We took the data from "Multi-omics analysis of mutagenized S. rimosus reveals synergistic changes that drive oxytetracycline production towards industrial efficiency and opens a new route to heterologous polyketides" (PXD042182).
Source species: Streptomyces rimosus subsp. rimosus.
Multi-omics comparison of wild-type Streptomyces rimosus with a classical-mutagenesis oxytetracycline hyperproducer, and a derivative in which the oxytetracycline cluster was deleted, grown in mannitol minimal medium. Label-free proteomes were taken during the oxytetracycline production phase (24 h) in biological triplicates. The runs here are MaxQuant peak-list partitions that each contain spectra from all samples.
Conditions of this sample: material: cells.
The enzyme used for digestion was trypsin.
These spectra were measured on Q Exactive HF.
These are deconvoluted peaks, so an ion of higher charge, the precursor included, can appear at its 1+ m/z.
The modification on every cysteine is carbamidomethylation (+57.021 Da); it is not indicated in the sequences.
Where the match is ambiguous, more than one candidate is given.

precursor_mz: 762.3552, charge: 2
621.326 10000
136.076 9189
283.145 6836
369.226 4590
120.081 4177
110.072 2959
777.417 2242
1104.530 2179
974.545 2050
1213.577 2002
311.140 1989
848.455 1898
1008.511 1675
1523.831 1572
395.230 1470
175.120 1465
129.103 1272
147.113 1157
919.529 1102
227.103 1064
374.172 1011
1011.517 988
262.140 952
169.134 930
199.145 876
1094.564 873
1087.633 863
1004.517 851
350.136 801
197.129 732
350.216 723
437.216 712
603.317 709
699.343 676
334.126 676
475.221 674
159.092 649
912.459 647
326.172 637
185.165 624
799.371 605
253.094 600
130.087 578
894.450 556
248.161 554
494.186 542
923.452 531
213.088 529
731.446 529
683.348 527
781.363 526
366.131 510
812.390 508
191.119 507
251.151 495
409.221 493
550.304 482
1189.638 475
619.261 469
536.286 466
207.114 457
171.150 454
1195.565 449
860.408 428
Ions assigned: y1 = 147.113 | y2 = 248.161 | y3 = 395.230 | y5 = 621.326 | y7 = 777.417 | y8 = 848.455 | y9 = 1011.517 | y11 = 1213.577 | b2 = 311.140 | y1-H2O = 129.103 | y1-NH3 = 130.087 | y5-H2O = 603.317 | y11-H2O = 1195.565 | a2 = 283.145 | int VP-CO = 169.134 | int VP = 197.129 | int PE = 227.103 | int VPE = 326.172 | int FSD = 350.136 | int SDY = 366.131 | int PEF = 374.172 | int PEFT = 475.221 | imm. F = 120.081 | imm. Y = 136.076
Best candidate: YFSDYAGVPEFTK, confident, 99%
Chemical formula: C73H98N14O22; Monoisotopic mass: 1522.6980 Da; Error: -1.4 ppm; Intensity explained: 58%; Bonds covered: 8 of 12; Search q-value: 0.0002; Protein: D,D-dipeptide-binding periplasmic protein DdpA (ddpA1, A0ABY3YYQ5); Protein positions: 452-464; Organism: Streptomyces rimosus; Measured neutral mass: 1522.696 Da; Order not shown by the fragments: Y1-F2, S3-D4, G7-V8, P9-E10